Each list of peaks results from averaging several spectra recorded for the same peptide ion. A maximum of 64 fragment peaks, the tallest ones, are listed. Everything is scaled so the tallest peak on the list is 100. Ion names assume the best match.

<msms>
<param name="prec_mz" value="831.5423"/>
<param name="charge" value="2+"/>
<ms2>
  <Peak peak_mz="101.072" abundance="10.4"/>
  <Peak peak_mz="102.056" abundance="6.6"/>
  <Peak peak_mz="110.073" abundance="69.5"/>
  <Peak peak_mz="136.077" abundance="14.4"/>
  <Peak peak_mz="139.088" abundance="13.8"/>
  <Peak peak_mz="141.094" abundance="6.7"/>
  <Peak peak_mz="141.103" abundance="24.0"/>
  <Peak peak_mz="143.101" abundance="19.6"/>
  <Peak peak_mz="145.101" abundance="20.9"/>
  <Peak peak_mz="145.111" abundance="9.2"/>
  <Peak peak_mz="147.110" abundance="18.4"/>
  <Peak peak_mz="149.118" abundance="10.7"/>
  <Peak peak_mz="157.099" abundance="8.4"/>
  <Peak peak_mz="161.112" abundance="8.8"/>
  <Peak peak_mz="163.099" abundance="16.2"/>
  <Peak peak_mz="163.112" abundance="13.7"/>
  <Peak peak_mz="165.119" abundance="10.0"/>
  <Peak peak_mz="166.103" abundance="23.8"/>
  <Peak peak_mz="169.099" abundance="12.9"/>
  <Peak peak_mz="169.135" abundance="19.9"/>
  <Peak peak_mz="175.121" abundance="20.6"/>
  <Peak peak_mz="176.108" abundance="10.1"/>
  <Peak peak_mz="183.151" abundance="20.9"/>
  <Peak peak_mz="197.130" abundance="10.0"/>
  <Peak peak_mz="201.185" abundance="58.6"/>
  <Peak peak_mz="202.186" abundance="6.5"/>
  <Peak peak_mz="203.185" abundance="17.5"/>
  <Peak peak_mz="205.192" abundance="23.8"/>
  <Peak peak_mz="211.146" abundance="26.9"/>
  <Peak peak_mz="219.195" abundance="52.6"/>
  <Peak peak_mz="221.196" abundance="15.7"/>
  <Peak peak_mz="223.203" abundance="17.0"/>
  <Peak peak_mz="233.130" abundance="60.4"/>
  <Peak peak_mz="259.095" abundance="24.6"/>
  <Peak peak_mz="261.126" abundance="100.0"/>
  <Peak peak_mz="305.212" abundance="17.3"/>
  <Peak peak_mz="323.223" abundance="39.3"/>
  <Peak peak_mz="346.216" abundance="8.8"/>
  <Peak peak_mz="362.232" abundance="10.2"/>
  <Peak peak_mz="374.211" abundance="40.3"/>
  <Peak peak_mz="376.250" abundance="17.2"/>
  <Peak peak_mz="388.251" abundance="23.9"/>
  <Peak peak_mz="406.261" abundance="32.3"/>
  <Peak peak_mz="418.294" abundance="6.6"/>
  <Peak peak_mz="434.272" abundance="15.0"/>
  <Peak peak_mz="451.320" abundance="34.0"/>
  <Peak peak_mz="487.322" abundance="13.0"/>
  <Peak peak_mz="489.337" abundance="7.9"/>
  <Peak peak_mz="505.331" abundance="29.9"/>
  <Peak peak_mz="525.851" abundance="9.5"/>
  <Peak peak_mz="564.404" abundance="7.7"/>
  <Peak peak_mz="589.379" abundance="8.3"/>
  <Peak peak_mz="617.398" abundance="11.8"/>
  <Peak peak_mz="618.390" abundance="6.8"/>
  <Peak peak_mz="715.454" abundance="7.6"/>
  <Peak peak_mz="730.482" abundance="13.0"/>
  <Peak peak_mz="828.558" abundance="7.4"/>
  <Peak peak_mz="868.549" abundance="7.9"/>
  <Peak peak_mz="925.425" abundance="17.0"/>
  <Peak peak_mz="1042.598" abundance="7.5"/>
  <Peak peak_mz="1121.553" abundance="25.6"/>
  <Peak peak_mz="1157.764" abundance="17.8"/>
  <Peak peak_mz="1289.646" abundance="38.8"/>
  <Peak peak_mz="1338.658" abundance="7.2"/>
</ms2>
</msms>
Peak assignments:
y1: 451.320
y2: 564.404
y8: 1157.764
b1: 406.261
b2: 505.331
b5: 828.558
b2-18: 487.322
immonium Q: 101.072
whole tag: 305.212
Call: (+304.21)-TVPLIQAALK(+304.21)
How sure: strong, 90%
Elemental formula: C63[13C]14H136N18[15N]2O19 | Theoretical neutral mass: 1661.0701 Da | Bond coverage: 5 of 9 | Source protein: tRNA N6-adenosine threonylcarbamoyltransferase (tsaD, P05852) | Protein positions: 55-64

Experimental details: The biological source of the sample is Escherichia coli. Fragmentation = HCD.